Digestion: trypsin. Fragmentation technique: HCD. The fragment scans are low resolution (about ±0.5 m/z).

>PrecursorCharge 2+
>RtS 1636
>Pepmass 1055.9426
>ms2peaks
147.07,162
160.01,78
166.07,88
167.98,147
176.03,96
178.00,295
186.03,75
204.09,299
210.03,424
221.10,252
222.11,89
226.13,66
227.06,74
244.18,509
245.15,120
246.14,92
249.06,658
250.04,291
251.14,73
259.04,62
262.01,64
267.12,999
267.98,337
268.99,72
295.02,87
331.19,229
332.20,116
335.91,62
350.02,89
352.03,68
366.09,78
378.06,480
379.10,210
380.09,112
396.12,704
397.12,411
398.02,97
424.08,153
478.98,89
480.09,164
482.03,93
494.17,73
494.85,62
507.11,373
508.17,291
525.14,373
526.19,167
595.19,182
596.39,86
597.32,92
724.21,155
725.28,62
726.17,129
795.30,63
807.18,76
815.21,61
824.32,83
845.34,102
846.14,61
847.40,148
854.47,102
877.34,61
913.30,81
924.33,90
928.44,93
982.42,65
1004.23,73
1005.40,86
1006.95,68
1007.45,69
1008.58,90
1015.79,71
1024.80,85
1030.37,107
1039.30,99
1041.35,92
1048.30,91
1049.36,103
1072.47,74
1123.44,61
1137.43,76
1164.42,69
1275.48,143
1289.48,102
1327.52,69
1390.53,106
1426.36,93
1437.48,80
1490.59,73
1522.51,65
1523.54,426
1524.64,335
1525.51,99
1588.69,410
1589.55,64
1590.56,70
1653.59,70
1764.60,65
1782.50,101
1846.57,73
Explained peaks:
ion	m/z
y1	147.07
y2-H2O	226.13
y2-NH3	227.06
y2	244.18
b2-H2O	249.06
b2	267.12
y3	331.19
b3-H2O	378.06
b3	396.12
y4	494.17
b4-H2O	507.11
b4	525.14
b4 13C	526.19
y5	595.19
y6	724.21
y6 13C	725.28
b7	824.32
y8	924.33
y17-H2O++	982.42
Rank 1: EHEEPTTSEM[Oxidation]AEETYSPK (0.99)
Mods: oxidation on M10
Elemental formula: C87H131N21O38S
Calculated monoisotopic mass: 2109.8685 Da
Error: +1.0 ppm
Bond coverage: 11 of 17
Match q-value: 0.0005